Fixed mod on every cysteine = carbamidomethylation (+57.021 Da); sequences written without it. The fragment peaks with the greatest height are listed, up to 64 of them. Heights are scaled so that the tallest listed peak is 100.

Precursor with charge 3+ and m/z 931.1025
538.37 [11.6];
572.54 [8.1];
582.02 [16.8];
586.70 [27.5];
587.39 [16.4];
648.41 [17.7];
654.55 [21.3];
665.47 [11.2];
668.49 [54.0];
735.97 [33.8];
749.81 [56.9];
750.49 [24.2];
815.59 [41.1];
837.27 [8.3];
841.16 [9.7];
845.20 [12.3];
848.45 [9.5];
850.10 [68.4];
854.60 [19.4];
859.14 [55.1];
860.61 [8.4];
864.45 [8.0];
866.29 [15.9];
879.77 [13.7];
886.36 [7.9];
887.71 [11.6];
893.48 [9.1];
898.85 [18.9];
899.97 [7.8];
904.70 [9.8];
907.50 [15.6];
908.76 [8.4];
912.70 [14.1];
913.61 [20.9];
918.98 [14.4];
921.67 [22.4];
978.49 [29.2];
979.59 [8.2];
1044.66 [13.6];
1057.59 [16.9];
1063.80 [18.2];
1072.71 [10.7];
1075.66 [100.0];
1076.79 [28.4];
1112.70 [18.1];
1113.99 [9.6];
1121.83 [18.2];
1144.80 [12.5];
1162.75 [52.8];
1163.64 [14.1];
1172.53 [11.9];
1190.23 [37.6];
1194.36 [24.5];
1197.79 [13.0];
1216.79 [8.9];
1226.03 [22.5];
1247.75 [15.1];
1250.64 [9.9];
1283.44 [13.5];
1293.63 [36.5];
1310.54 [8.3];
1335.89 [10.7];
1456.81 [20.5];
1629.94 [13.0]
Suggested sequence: LVEAHDIEHQYYMSPGGTDGGEIHK[Label:13C(6)15N(2)]
Chance of being right: 99%
Modifications: a heavy SILAC label on K25
Theoretical neutral mass: 2790.2799 Da
Explained intensity: 64%
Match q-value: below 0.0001
Protein: Glutamyl-aminopeptidase (NWMN_1638, A0A0H3KH34)
Location: 280-304
Taxon: Staphylococcus aureus
Neutral mass: 2790.286 Da
Order taken from the database: L1-V2, I7-H9, T18-D19, G20-E22, H24-K25
Fragment assignments:
1075.66,y11
850.10,b14-H2O++
749.81,b12++
859.14,b14++
668.49,b11++
1162.75,y12
815.59,b13++
1190.23,y21++
1293.63,y13
978.49,y10
1076.79,y11 13C
1194.36,b22++
1226.03,y22++
921.67,y9
1456.81,y14
1121.83,y20++
648.41,y6
1057.59,y11-H2O
582.02,y12++
907.50,b8 or b15++
1163.64,y12 13C
1044.66,b9
1629.94,b13
1172.53,b10
665.47,b6
1335.89,b11
1072.71,b19++
1250.64,b23++
860.61,y23+++
979.59,y10 13C
864.45,y8

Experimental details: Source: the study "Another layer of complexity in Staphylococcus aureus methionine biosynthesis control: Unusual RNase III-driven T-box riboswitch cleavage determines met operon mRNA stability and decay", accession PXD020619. Sample organism: Staphylococcus aureus subsp. aureus str. Newman. Protein digestion was performed with trypsin. Ions fragmented via CID. Low-resolution MS/MS; allow 0.5 m/z on fragment masses.